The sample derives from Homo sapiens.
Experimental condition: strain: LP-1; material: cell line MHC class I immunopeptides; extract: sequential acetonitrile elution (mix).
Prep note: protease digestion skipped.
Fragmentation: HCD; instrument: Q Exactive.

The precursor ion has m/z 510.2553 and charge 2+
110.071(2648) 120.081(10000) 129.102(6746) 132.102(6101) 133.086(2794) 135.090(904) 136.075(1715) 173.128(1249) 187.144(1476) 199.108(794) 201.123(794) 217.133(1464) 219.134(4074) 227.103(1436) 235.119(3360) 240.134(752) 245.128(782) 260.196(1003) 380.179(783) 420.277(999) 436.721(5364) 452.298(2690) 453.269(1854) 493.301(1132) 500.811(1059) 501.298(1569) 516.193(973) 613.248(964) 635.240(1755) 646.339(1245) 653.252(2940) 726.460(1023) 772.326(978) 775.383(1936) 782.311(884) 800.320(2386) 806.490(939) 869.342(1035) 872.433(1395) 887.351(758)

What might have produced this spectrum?
FPEADAEKL - 99%

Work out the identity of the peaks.
120.081  immonium F
132.102  y1
217.133  a2
245.128  b2
260.196  y2
436.721  y8^2
613.248  int PEADAE
646.339  y6
775.383  y7
872.433  y8

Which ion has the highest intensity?
m/z 120.081: immonium F, the immonium ion of phenylalanine.